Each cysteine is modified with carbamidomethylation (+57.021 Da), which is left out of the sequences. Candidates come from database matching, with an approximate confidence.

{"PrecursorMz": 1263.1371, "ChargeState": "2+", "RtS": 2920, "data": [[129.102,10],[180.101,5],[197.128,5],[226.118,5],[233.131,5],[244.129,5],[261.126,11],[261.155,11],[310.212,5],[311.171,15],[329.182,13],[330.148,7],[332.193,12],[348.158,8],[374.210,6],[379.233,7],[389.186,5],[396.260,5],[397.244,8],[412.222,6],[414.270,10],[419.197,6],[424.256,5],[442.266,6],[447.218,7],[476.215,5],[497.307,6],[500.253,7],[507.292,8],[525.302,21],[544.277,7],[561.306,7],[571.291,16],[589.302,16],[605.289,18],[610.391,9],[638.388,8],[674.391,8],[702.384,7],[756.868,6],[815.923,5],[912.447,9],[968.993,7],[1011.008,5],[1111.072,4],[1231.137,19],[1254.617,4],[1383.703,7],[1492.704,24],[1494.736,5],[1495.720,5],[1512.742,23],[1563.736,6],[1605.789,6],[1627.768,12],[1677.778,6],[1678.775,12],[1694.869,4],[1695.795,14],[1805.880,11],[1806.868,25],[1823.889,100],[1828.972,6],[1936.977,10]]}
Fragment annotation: 129.102: y1-H2O, 197.128: internal PV, 233.131: internal LM(ox)-CO, 244.129: y2-NH3, 261.126: internal LM(ox), 261.155: y2, 310.212: internal IPV, 311.171: b4-H2O, 329.182: b4, 330.148: internal SLM(ox)-H2O, 332.193: y3, 348.158: internal SLM(ox), 374.210: internal LM(ox)I, 414.270: a5, 419.197: internal ASLM(ox), 424.256: b5-H2O, 442.266: b5, 447.218: y4, 525.302: b6-CH4SO, 561.306: a6, 571.291: b6-H2O, 589.302: b6, 605.289: y6, 638.388: b7-CH4SO, 674.391: a7, 702.384: b7, 756.868: y13++, 912.447: y16++, 968.993: y17++, 1231.137: precursor-CH4SO++, 1254.617: precursor-NH3++, 1383.703: y12, 1494.736: y13-H2O, 1495.720: y13-NH3, 1512.742: y13, 1627.768: y14, 1805.880: y16-H2O, 1806.868: y16-NH3, 1823.889: y16, 1936.977: y17
Peptide matches:
- LGASLM(ox)IPVDEFNRFTISADANK	99%
Modifications: oxidation on M6
Chemical formula: C111H177N29O36S
Explained intensity: 74%
Observed mass: 2524.260 Da
Order not fixed by the main ion series: L1-S4, P8-V9, F12-I17, S18-A19, N22-K23

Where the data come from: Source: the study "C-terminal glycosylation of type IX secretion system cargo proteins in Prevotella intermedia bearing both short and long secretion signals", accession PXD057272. In terms of species, the sample is from Prevotella intermedia ATCC 25611 = DSM 20706. Sample conditions: strain: ATCC 25611; medium: brain-heart infusion and tryptic soy broth with hemin, vitamin K and cysteine; time: 24 h growth. Digestion enzyme: trypsin. Run on Orbitrap Fusion Lumos.